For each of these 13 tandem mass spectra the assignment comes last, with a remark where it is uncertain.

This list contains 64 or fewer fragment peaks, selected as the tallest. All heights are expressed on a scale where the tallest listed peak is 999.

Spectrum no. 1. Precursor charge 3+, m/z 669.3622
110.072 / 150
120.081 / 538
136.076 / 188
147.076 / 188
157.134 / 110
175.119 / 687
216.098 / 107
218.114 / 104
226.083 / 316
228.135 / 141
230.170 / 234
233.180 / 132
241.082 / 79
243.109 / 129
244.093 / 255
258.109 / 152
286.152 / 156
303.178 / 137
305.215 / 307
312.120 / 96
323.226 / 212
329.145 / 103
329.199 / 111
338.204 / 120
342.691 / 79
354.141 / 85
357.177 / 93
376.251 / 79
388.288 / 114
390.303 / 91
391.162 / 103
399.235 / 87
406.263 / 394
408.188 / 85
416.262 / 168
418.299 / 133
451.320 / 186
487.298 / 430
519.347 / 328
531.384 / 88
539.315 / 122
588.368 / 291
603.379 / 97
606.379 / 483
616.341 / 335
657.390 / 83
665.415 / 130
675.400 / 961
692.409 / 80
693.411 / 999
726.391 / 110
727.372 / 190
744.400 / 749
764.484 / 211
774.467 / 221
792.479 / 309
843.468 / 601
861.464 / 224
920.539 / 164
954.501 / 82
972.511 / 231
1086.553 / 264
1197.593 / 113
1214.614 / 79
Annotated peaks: y(1) (175.119); internal NE-CO (216.098); internal NE-H2O (226.083); internal VQ (228.135); internal QN (243.109); internal NE (244.093); internal QE (258.109); y(2)-NH3 (286.152); y(2) (303.178); whole tag (305.215); internal QEA (329.145); internal EVQ (357.177); y(3)-NH3 (399.235); b(1) (406.263); y(3) (416.262); y(4) (487.298); b(2) (519.347); b(3)-H2O (588.368); b(3) (606.379); y(5) (616.341); a(4) (665.415); b(4)-H2O (675.400); b(4) (693.411); y(6)-H2O (726.391); y(6)-NH3 (727.372); y(6) (744.400); a(5) (764.484); b(5)-H2O (774.467); b(5) (792.479); y(7) (843.468); b(6) (920.539); y(8)-H2O (954.501); y(8) (972.511); y(9) (1086.553); y(10)-NH3 (1197.593); y(10) (1214.614)
Top candidate: (+304.21)-TLSSVQNEVQEALQR, probability 99%
Share of listed intensity explained: 73%

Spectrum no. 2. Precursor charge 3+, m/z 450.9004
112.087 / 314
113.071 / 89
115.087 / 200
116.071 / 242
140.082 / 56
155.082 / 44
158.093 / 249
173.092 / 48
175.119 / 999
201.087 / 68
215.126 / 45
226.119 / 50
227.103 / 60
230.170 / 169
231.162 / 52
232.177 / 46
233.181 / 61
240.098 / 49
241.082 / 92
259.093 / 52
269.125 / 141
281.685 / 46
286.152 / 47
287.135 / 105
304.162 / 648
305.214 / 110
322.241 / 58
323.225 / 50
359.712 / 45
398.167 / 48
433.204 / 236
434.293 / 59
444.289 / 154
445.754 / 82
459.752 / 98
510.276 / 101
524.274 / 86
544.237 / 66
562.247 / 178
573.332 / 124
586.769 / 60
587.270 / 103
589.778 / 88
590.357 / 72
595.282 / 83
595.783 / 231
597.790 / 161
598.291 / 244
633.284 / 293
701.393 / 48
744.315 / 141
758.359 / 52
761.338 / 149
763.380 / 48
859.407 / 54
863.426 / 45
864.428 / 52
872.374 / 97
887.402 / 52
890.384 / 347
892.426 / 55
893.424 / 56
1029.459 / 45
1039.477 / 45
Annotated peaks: imm R-NH3 (112.087); y(1)-NH3 (158.093); internal AE-CO (173.092); y(1) (175.119); internal AE (201.087); b(1) 2+ (231.162); internal EE-H2O (241.082); internal EE (259.093); y(2)-H2O (286.152); y(2)-NH3 (287.135); y(2) (304.162); whole tag (305.214); b(3) 2+ (359.712); y(3) (433.204); b(5) 2+ (459.752); b(6) 2+ (524.274); y(4)-H2O (544.237); y(4) (562.247); b(2)-NH3 (573.332); b(2) (590.357); y(5) (633.284); b(3)-NH3 (701.393); y(6)-NH3 (744.315); y(6) (761.338); y(7)-H2O (872.374); y(7) (890.384)
Top candidate: (+304.21)-REQAEEER, probability 99%
Share of listed intensity explained: 59%

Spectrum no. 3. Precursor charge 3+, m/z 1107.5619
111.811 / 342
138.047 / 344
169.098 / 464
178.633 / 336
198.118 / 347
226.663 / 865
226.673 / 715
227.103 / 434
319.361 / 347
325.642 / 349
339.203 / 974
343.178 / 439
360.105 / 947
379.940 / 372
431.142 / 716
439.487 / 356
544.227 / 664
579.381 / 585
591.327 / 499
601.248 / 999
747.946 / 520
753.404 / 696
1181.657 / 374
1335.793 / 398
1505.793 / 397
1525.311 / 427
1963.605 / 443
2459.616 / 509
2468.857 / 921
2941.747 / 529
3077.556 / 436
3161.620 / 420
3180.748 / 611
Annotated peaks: internal LQP (339.203); b(3) (360.105); b(4) (431.142); b(5) (544.227); y(2) (579.381); y(8) 2+ (591.327); b(6) (601.248); y(8) (1181.657)
Top candidate: (+42.01)-AC(+45.99)PALGLEALQPLQPEPPPEPAFSEAQK(+304.21), probability 60%

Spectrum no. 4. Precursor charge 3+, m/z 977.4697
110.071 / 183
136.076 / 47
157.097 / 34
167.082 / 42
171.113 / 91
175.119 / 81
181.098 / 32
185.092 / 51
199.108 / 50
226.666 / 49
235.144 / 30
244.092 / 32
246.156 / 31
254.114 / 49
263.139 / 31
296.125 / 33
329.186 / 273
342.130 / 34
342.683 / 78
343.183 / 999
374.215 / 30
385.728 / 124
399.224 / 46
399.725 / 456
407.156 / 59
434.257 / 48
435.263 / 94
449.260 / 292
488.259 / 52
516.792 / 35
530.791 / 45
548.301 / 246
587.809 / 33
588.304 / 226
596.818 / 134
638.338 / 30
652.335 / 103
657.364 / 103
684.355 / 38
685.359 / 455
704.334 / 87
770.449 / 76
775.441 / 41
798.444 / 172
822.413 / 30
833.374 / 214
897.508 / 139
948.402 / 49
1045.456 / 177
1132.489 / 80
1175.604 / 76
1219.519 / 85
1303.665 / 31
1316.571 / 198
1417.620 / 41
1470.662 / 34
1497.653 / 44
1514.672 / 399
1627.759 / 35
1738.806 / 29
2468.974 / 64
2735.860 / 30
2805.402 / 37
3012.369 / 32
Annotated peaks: imm H (110.071); imm Y (136.076); internal PS-CO (157.097); internal PS-H2O (167.082); internal PT-CO (171.113); y(1) (175.119); internal PT-H2O (181.098); internal PS (185.092); internal PT (199.108); internal VY-CO (235.144); internal DQ (244.092); y(2) (246.156); internal VY (263.139); internal PDE (342.130); b(4) 2+ (343.183); y(3) (374.215); b(5) 2+ (399.725); internal YDQ (407.156); b(1) (434.257); b(6) 2+ (449.260); y(4) (488.259); b(7) 2+ (530.791); b(3) (548.301); b(8) 2+ (588.304); b(9) 2+ (652.335); a(4) (657.364); b(4) (685.359); y(6) (704.334); a(5) (770.449); b(5) (798.444); y(7) (833.374); b(6) (897.508); y(8) (948.402); y(9) (1045.456); y(10) (1132.489); b(8) (1175.604); y(11) (1219.519); b(9) (1303.665); y(12) (1316.571); y(13) (1417.620); y(14)-NH3 (1497.653); y(14) (1514.672); y(15) (1627.759)
Top candidate: (+304.21)-EGGHIVYDQLPTPSSPDESENQAR, probability 99%
Share of listed intensity explained: 82%

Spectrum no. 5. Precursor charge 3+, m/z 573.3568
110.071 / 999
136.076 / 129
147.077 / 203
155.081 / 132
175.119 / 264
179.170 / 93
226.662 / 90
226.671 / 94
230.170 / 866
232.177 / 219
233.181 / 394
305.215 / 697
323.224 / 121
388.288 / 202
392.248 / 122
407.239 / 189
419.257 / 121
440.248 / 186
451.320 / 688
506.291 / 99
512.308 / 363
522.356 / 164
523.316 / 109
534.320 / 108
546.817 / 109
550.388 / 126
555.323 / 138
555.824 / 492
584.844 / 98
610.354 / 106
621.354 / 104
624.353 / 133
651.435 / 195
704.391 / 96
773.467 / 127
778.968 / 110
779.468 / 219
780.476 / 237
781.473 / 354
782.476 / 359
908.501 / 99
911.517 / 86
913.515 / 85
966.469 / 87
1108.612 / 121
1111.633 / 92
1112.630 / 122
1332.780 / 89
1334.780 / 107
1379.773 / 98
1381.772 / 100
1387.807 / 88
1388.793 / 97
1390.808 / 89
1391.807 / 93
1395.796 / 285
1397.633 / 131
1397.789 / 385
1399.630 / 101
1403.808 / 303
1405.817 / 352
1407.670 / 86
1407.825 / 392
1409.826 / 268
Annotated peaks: whole tag (305.215); b(1) (392.248); y(1) (451.320); b(2) (506.291); b(4) 2+ (534.320); y(2) (550.388); b(5) 2+ (584.844); y(3) (651.435); y(4) (780.476)
Top candidate: (+304.21)-SNK(+304.21)ETVK(+304.21), probability 90%
Share of listed intensity explained: 18%

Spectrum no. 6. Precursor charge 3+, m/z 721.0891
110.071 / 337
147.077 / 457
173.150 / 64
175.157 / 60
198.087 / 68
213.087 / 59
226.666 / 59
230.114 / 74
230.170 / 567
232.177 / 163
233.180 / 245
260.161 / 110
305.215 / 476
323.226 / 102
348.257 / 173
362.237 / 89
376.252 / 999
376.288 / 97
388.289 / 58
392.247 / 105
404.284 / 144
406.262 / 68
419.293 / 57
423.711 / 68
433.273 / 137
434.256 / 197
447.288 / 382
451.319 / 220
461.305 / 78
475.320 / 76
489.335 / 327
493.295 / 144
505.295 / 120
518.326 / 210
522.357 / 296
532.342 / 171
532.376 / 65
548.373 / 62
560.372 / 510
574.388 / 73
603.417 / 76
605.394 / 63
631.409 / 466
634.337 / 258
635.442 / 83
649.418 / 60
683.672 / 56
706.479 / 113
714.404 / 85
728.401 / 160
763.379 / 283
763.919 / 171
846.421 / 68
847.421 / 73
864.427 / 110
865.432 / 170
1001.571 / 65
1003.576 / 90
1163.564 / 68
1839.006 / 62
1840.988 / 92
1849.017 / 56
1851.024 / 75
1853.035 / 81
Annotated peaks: whole tag (305.215); b(1) (406.262); y(1) (451.319); b(3)-H2O 2+ (461.305); y(2) (522.357); y(3) (635.442); y(4) (706.479); b(8) 2+ (728.401); b(9) 2+ (763.919)
Top candidate: (+304.21)-TK(+304.21)TENSGEALAK(+304.21), probability 90%
Share of listed intensity explained: 16%

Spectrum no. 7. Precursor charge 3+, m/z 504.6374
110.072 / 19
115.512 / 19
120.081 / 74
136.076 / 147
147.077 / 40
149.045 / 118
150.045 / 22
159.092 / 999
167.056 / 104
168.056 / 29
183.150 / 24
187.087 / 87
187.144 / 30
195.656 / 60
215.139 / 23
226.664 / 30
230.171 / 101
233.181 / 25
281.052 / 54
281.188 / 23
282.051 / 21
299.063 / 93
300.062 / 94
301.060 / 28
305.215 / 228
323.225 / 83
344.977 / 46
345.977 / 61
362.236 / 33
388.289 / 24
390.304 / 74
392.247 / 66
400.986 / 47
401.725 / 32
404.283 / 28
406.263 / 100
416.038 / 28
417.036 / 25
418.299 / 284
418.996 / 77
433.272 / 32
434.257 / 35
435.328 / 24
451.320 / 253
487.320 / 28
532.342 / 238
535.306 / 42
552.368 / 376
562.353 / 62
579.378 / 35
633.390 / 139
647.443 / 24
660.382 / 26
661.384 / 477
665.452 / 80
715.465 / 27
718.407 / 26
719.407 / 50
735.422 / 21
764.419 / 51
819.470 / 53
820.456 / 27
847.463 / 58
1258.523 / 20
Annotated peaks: imm W (159.092); internal LT-CO (187.144); internal LT (215.139); whole tag (305.215); a(1) (390.304); b(1) (418.299); y(1) (451.320); b(2) (532.342); y(2) (552.368); a(3) (633.390); y(3)-H2O (647.443); b(3) (661.384); y(3) (665.452); a(4) (819.470); b(4) (847.463)
Top candidate: (+304.21)-INEWLTK(+304.21), probability 98%
Share of listed intensity explained: 59%

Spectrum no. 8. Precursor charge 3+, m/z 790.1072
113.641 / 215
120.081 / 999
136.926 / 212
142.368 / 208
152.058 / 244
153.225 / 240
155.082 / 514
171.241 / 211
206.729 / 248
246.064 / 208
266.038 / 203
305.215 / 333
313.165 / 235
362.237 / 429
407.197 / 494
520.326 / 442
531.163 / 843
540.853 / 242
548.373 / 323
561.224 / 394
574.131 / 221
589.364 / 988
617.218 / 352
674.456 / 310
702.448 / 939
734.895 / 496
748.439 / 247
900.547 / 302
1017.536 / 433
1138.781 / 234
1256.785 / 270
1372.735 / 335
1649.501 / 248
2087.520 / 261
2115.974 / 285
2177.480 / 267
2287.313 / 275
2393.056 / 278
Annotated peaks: imm F (120.081); whole tag (305.215); b(1) (362.237); y(4) (520.326); b(3) (589.364); a(4) (674.456); b(4) (702.448); y(14) 2+ (734.895); y(6) (748.439); b(6) (900.547); y(9) (1017.536)
Top candidate: (+304.21)-GINLPTPPGLSPGDLDVFVR, probability 90%
Share of listed intensity explained: 42%

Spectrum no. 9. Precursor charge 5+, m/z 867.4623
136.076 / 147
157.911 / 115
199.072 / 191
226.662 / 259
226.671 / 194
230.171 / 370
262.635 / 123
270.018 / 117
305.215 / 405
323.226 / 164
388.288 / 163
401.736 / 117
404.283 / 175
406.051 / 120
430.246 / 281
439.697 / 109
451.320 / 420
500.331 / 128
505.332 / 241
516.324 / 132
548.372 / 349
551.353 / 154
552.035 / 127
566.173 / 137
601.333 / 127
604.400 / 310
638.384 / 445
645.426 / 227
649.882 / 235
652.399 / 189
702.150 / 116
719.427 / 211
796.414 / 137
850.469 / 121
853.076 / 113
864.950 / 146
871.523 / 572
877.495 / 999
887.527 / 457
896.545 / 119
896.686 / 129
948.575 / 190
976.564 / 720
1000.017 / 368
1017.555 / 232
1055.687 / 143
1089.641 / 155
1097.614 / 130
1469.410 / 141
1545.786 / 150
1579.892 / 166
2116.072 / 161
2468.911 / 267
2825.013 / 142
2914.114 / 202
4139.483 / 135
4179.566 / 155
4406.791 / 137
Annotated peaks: whole tag (305.215); b(1) (404.283); y(1) (451.320); b(2) (505.332); b(3) (604.400); y(6) 2+ (649.882); b(4) (719.427); y(10) 2+ (864.950); b(6) (877.495); a(7) (948.575); b(7) (976.564); b(8) (1089.641)
Top candidate: (+304.21)-VTVDTGVIPASEEK(+304.21)AETPTAAEDDNEGDK(+304.21)K(+304.21), probability 90%
Share of listed intensity explained: 32%

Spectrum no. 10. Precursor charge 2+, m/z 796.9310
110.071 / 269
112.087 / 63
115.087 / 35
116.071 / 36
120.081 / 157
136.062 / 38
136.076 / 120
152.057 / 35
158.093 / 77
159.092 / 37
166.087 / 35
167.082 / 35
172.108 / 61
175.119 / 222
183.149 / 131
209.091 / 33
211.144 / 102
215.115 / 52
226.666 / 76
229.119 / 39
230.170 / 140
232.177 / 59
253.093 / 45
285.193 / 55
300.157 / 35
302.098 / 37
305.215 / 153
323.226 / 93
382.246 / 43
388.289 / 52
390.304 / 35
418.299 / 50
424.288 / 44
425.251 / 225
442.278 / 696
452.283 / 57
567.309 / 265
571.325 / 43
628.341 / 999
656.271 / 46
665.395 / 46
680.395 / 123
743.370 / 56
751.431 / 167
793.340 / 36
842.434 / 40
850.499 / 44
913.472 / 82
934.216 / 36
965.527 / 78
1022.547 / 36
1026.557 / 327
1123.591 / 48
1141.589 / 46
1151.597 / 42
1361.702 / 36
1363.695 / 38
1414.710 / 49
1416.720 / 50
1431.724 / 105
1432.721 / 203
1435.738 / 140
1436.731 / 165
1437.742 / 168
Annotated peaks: imm R-NH3 (112.087); imm F (120.081); y(1)-NH3 (158.093); y(1) (175.119); y(2)-NH3 (215.115); whole tag (305.215); y(4)-NH3 (425.251); y(4) (442.278); y(5) (571.325); b(3) (680.395); y(8) (913.472); b(6) (1022.547); a(7) (1123.591); y(10)-H2O (1141.589); b(7) (1151.597)
Top candidate: (+304.21)-EFVLNDELPGR, probability 50%; alternatively (+304.21)-FEVLNDELPGR, probability 45%
The peaks leave doubt about the order of one residue pair.

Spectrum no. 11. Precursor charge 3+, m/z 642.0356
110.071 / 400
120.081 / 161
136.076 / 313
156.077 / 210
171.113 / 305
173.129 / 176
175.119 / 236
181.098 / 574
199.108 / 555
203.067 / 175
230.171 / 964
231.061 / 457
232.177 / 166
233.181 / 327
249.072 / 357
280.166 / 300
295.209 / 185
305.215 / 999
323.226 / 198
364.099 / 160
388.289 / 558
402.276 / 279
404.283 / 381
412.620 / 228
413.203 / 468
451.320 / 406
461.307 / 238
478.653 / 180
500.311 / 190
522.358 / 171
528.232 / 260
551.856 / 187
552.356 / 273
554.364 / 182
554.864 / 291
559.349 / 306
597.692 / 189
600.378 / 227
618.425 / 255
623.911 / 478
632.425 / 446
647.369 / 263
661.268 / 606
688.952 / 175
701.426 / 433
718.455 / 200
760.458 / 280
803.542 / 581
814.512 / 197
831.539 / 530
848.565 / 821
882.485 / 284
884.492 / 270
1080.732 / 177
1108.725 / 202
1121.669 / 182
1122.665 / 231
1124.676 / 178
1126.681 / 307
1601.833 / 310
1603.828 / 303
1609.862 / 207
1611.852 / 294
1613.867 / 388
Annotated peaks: y(2)-H2O (231.061); y(2) (249.072); whole tag (305.215); y(3) (364.099); internal PTVD (413.203); internal PTVDD (528.232); b(3)-NH3 (600.378); b(6)-NH3 2+ (623.911); b(6) 2+ (632.425); y(6) (661.268); b(4)-NH3 (701.426); b(4) (718.455); a(5) (803.542); b(5)-NH3 (814.512); b(5) (831.539)
Top candidate: (+304.21)-RGVTIK(+304.21)PTVDDD, probability 99%
Share of listed intensity explained: 31%

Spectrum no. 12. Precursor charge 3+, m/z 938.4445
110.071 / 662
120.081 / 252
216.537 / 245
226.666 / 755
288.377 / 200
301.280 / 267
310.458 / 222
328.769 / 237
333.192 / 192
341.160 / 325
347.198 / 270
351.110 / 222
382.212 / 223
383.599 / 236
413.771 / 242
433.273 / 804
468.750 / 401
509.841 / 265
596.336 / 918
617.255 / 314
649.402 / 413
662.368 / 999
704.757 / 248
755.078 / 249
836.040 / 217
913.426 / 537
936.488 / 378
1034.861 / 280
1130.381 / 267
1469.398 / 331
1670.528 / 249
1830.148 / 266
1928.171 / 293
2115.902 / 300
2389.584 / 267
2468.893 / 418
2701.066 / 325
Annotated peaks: imm H (110.071); imm F (120.081); internal PWG (341.160); b(1) (433.273); b(2) (596.336); y(5) (649.402); y(7) (913.426); b(5) (936.488)
Top candidate: (+304.21)-QYPWGVAEVENGEHC(+45.99)DFTILR, probability 90%
Share of listed intensity explained: 32%

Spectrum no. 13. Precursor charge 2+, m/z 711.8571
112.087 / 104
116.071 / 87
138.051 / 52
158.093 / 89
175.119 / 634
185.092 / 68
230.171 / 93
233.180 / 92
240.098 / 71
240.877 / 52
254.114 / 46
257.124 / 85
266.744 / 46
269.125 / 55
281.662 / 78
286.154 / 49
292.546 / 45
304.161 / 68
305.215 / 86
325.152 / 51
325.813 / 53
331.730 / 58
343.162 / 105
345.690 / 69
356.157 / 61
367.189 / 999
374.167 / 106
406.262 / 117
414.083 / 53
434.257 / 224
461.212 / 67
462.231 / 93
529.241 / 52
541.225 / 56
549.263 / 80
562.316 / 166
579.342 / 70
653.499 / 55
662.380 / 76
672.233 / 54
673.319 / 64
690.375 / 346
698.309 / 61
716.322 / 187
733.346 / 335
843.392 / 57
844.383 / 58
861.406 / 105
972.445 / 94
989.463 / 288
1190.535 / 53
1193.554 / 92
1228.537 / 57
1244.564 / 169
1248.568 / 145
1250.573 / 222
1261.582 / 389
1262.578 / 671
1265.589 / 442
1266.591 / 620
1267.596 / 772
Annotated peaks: imm R-NH3 (112.087); y(1)-NH3 (158.093); y(1) (175.119); y(2)-H2O (286.154); y(2) (304.161); whole tag (305.215); internal PSSA (343.162); y(3)-NH3 (374.167); a(1) (406.262); b(1) (434.257); y(4) (462.231); y(5) (549.263); b(2) (562.316); a(3) (662.380); b(3) (690.375); y(7)-NH3 (716.322); y(7) (733.346); y(8)-H2O (843.392); y(8)-NH3 (844.383); y(8) (861.406); y(9)-NH3 (972.445); y(9) (989.463)
Top candidate: (+304.21)-EQQPSSASER, probability 99%
Share of listed intensity explained: 35%

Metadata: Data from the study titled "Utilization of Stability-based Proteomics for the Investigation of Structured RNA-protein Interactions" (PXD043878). Biological source: Homo sapiens. Recorded for this sample: strain: LNCaP; material: nuclear lysate. The enzyme used for digestion was trypsin. Fragmentation by HCD; spectra measured on Orbitrap Exploris 480.